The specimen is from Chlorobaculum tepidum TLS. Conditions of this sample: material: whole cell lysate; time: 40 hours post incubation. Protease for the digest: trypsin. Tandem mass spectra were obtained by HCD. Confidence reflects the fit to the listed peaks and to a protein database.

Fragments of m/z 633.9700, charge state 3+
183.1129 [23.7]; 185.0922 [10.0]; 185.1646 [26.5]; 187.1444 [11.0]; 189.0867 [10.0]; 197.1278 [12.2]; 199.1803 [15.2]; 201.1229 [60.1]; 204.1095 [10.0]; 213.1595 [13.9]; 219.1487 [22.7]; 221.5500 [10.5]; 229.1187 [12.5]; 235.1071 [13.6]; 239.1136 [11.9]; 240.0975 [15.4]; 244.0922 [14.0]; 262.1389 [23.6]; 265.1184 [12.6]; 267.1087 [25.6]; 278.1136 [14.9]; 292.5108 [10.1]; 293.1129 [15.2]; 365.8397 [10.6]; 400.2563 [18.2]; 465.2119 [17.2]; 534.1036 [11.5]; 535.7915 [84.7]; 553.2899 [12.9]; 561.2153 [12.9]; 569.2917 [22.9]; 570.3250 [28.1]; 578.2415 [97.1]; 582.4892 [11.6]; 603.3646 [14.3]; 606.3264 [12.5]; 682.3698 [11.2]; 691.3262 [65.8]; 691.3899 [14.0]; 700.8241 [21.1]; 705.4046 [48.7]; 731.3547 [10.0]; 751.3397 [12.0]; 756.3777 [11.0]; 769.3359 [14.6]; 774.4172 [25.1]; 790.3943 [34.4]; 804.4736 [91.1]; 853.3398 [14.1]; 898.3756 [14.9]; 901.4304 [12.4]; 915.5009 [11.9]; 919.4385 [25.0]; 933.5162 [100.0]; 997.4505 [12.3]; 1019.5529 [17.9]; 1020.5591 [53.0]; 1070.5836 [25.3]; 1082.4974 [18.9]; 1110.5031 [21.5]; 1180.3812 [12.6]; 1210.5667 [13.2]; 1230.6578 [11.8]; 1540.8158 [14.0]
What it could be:
  FKEVNEAYEVLSNDDK	90%
PTMs: none; Molecular formula: C83H126N20O31; Theoretical neutral mass: 1898.8898 Da; Matched intensity: 22%; Bond coverage: 7 of 15; Protein's organism: Chlorobaculum tepidum; Precursor neutral mass: 1898.888 Da; Order taken from the database: F1-A7, S12-N13, D15-K16
Marked peaks: y5 = 578.2415, y6 = 691.3262, y7 = 790.3943, y8 = 919.4385, y2 = 262.1389, b9 = 1110.5031, y9 = 1082.4974, y5-NH3 = 561.2153, y8-H2O = 901.4304, y3(2+) = 189.0867